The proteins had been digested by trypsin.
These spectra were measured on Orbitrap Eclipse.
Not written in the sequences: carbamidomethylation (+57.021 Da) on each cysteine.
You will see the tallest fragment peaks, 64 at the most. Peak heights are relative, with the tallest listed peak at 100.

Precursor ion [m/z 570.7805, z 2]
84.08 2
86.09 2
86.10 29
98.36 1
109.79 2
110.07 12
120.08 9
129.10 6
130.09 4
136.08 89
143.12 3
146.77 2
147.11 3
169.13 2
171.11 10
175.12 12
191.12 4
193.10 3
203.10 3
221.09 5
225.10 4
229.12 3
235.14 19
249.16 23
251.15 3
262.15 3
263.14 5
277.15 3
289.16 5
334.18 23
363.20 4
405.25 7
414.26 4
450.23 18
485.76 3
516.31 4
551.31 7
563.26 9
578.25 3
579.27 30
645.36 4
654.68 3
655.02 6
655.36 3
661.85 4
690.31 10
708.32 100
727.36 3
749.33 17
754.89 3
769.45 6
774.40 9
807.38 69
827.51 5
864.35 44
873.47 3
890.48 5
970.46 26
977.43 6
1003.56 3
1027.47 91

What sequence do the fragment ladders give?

The precursor sits at m/z 570.7805 with charge 2+, so the neutral mass is 1139.546 Da.

y series from the C-terminal end, starting value H2O + H+ (19.018):
y1 175.12: +156.10 = R
y2 262.15: +87.03 = S
y3 363.20: +101.05 = T
y4 450.23: +87.03 = S
y5 579.27: +129.04 = E
y6 708.32: +129.05 = E
y7 807.38: +99.06 = V
y9 1027.47: +220.09 = possibly G + Y (order not shown)
From the end of the y ladder to the whole peptide (MH+): 113.08 = L/I

The b-ion series, read from the N-terminus, with a start of 1.007 (one proton):
b2 171.11: +170.10 = possibly A + V, or G + L/I (order not shown)
b3 334.18: +163.07 = Y

Between the cleavages of b 171.11 and y 1027.47, by the precursor mass: 57.02 = G

The match is the peptide IGYVEESTSR. Its calculated mass is 1139.546 Da. The masses do not tell L from I, so that choice is not read from the ladders.

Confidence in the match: 99%
Assigned peaks:
immonium L/I	86.10
immonium Y	136.08
a2	143.12
b2	171.11
y1	175.12
GY-CO internal	193.10
GY internal	221.09
VE internal	229.12
YV-CO internal	235.14
y2	262.15
YV internal	263.14
b3	334.18
y3	363.20
y4	450.23
y5	579.27
y6-H2O	690.31
y6	708.32
y7	807.38
y9	1027.47
Probably mixed in: TTGEHSKPVEELVER, 3+, precursor 570.96. Ions: b2 203.10, y4 516.31, y5 645.36, y6 774.40, y7 873.47